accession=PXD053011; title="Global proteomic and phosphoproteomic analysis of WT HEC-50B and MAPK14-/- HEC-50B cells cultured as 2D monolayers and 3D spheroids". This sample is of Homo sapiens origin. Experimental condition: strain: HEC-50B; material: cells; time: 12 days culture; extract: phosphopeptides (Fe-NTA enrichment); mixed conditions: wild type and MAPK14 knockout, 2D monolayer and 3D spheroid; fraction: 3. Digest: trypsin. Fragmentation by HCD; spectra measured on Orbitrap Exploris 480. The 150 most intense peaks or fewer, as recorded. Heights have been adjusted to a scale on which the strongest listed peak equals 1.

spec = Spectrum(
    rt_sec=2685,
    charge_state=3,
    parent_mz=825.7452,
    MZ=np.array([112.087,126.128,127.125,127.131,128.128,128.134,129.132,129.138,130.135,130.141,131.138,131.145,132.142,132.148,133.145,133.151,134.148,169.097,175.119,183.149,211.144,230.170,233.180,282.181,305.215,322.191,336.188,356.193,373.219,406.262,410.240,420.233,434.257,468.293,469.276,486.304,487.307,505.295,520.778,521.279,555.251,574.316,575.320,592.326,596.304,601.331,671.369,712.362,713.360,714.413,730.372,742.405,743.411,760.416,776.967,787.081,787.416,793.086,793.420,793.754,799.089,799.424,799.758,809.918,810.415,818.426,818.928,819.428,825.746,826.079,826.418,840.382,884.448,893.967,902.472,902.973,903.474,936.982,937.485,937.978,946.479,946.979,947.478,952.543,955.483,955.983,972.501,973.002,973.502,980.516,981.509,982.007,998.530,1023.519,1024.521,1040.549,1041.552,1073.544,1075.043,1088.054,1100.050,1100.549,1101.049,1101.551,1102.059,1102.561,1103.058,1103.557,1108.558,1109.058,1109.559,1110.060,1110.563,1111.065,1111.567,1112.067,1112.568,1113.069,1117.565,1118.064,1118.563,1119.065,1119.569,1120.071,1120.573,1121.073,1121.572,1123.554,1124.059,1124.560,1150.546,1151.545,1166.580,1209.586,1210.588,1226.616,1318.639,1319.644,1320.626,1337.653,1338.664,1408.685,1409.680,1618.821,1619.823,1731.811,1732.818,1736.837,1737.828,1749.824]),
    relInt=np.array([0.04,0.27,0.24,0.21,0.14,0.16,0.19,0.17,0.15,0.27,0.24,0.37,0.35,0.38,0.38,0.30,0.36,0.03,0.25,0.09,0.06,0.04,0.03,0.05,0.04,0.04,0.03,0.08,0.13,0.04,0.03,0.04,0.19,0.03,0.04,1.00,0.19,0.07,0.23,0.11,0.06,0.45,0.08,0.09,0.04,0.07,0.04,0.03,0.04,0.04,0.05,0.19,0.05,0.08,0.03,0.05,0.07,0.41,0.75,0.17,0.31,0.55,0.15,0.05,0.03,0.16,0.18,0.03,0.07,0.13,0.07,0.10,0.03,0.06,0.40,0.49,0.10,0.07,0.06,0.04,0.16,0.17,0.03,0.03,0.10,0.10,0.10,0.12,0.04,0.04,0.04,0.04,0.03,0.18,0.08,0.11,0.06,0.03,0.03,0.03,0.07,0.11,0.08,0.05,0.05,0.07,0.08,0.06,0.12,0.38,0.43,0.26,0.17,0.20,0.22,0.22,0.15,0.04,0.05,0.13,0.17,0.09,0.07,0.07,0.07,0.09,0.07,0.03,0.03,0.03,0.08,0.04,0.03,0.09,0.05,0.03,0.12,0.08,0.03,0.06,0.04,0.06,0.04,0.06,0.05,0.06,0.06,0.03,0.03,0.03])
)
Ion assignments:
175.119  y1+ +R
373.219  y3+ +PT
486.304  y4+ +L
601.331  y5+ +D
730.372  y6+ +E
1040.549  y9+ +PGR
520.778  y9++
1226.616  y11+ +GE
713.360  y13++ +AQ
818.426  y15++ +PL
902.472  y17++ +PA
434.257  b1+ +(tmtpro)-E
505.295  b2+ +A
840.382  b5+ +S(ph)PA
356.193  y3-NH3+
468.293  y4-H2O+
469.276  y4-NH3+
712.362  y6-H2O+
1023.519  y9-NH3+
1209.586  y11-NH3+
1337.653  y12-NH3+
1408.685  y13-NH3+
1618.821  y15-NH3+
809.918  y15-NH3++
893.967  y17-NH3++
936.982  y18-H3PO4++
972.501  y19-H3PO4++
574.316  b3-H3PO4+
671.369  b4-H3PO4+
742.405  b5-H3PO4+
952.543  b7-H3PO4+
946.479  b16-H3PO4++
406.262  a1+
793.086  precursor-H3PO4+++
825.746  precursor+++
169.097  internal-PA
183.149  internal-PL-CO
211.144  internal-PL
282.181  internal-APL
410.240  internal-PLAQ
555.251  internal-PGRED
596.304  internal-PLAQGE
112.087  R-NH3 immonium
305.215  cleaved tag
126.128  tag reporter
127.125  tag reporter
127.131  tag reporter
128.128  tag reporter
128.134  tag reporter
129.132  tag reporter
129.138  tag reporter
130.135  tag reporter
130.141  tag reporter
131.138  tag reporter
131.145  tag reporter
132.142  tag reporter
132.148  tag reporter
133.145  tag reporter
133.151  tag reporter
134.148  tag reporter
487.307  y4+ isotope
521.279  y9++ isotope
575.320  b3-H3PO4+ isotope
743.411  b5-H3PO4+ isotope
793.420  precursor-H3PO4+++ isotope
793.754  precursor-H3PO4+++ 2nd isotope
810.415  y15-NH3++ isotope
818.928  y15++ isotope
819.428  y15++ 2nd isotope
826.079  precursor+++ isotope
826.418  precursor+++ 2nd isotope
902.973  y17++ isotope
903.474  y17++ 2nd isotope
937.485  y18-H3PO4++ isotope
946.979  b16-H3PO4++ isotope
947.478  b16-H3PO4++ 2nd isotope
973.002  y19-H3PO4++ isotope
973.502  y19-H3PO4++ 2nd isotope
1024.521  y9-NH3+ isotope
1041.552  y9+ isotope
1210.588  y11-NH3+ isotope
1338.664  y12-NH3+ isotope
1409.680  y13-NH3+ isotope
1619.823  y15-NH3+ isotope
Putative peptide: (tmtpro)-EAS(ph)PAPLAQGEPGREDLPTR 0.99
Modified residues: a TMTpro tag on the N-terminus and phosphorylation on S3
Elemental formula: C96[13C]7H169N28[15N]2O38P
Mass error: +0.4 ppm
Share of listed intensity explained: 67%
Backbone bonds with an ion: 12 of 19
Residues the ladder does not order: P4-A5, P6-L7, A8-Q9, G10-E11, P12-R14, P18-T19